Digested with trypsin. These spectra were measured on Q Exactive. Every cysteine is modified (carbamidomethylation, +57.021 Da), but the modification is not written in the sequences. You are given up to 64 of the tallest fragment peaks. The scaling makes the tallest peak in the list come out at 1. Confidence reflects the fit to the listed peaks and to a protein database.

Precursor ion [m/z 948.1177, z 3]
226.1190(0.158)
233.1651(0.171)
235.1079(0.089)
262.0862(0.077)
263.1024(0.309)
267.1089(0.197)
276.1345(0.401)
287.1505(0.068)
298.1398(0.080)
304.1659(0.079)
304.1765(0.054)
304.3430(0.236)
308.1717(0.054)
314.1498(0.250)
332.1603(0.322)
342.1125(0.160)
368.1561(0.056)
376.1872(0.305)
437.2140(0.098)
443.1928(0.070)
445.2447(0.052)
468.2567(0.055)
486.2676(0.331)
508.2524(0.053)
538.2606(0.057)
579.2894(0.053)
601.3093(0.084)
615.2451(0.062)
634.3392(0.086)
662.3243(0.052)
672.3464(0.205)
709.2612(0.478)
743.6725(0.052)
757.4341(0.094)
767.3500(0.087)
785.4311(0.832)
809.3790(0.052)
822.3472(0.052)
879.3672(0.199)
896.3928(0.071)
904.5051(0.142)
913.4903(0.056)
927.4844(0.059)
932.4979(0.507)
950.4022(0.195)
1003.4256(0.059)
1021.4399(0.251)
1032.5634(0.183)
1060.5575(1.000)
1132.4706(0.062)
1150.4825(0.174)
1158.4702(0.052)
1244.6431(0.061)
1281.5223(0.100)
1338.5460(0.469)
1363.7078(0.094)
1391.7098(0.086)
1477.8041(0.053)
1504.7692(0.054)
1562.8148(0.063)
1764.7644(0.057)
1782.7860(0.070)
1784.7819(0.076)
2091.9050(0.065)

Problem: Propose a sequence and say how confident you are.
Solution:
  FRAPEALFQPSFLGMEAAGIHETCY (0.99)

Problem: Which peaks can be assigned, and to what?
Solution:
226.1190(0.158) QP internal
233.1651(0.171) ?
235.1079(0.089) SF internal
262.0862(0.077) TC internal
263.1024(0.309) ?
267.1089(0.197) HE internal
276.1345(0.401) FQ internal
287.1505(0.068) b2-NH3
298.1398(0.080) APE internal
304.1659(0.079) ?
304.1765(0.054) b2
304.3430(0.236) ?
308.1717(0.054) GIH internal
314.1498(0.250) PSF-H2O internal
332.1603(0.322) PSF internal
342.1125(0.160) y2
368.1561(0.056) HET internal
376.1872(0.305) ?
437.2140(0.098) GIHE internal
443.1928(0.070) ?
445.2447(0.052) PSFL internal
468.2567(0.055) ?
486.2676(0.331) LFQP internal
508.2524(0.053) ?
538.2606(0.057) ?
579.2894(0.053) ?
601.3093(0.084) b5
615.2451(0.062) ?
634.3392(0.086) ?
662.3243(0.052) ?
672.3464(0.205) b6
709.2612(0.478) y5
743.6725(0.052) ?
757.4341(0.094) a7
767.3500(0.087) ?
785.4311(0.832) b7
809.3790(0.052) ?
822.3472(0.052) y6
879.3672(0.199) y7
896.3928(0.071) ?
904.5051(0.142) a8
913.4903(0.056) ?
927.4844(0.059) ?
932.4979(0.507) b8
950.4022(0.195) y8
1003.4256(0.059) y9-H2O
1021.4399(0.251) y9
1032.5634(0.183) a9
1060.5575(1.000) b9
1132.4706(0.062) y10-H2O
1150.4825(0.174) y10
1158.4702(0.052) ?
1244.6431(0.061) b11
1281.5223(0.100) y11
1338.5460(0.469) y12
1363.7078(0.094) a12
1391.7098(0.086) b12
1477.8041(0.053) ?
1504.7692(0.054) ?
1562.8148(0.063) ?
1764.7644(0.057) y16-H2O
1782.7860(0.070) y16
1784.7819(0.076) ?
2091.9050(0.065) ?

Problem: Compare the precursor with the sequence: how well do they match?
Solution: Taking 948.1158 as the calculated m/z, the error equals +2.0 ppm.

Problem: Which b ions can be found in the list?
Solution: b2, b5, b6, b7, b8, b9, b11 and b12.

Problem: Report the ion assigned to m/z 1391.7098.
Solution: The identity of the m/z 1391.7098 peak is b12: the first 12 residues (FRAPEALFQPSF), charge 1+.

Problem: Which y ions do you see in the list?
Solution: y2, y5, y6, y7, y8, y9, y10, y11, y12 and y16.